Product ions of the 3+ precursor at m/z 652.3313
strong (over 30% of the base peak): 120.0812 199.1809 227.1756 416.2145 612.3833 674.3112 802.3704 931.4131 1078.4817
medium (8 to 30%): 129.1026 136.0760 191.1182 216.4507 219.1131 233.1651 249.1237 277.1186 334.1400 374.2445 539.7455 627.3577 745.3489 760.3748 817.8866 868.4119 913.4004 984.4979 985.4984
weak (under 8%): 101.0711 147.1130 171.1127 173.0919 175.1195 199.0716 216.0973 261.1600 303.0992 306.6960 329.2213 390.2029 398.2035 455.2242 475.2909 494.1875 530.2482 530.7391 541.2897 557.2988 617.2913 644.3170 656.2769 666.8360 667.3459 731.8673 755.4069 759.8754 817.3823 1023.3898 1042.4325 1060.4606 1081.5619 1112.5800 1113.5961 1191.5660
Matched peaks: 101.0711 [imm Q]; 175.1195 [y1]; 199.0716 [b2-NH3]; 216.0973 [b2]; 541.2897 [y10^2]; 627.3577 [y6]; 755.4069 [y7]; 1081.5619 [y10]
Ranking:
* SQQATAWTPTQQPGGQLR, 0.90
Molecular formula: C83H131N27O28
Theoretical neutral mass: 1953.9657 Da
Error: +3.3 ppm
Cleavages seen: 5 of 17
Protein match: WAS/WASL-interacting protein family member 3 (WIPF3, A6NGB9)
Residues: 392-409
Neutral mass: 1953.972 Da
Probably co-isolated: LLFEGAGSNPGDK [z=2] - 147.1130 [y1]; 227.1756 [b2]; 374.2445 [b3]; 416.2145 [y4]; 617.2913 [y6]; 674.3112 [y7]; 745.3489 [y8]; 802.3704 [y9]; 931.4131 [y10]; 1078.4817 [y11]; 1191.5660 [y12]

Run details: The biological source of the sample is Homo sapiens. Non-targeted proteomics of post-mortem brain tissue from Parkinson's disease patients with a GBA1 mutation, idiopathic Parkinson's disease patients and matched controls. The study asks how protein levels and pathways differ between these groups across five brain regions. Cleavage enzyme: trypsin. The fragmentation method was HCD, and the measurements were made on Q Exactive HF.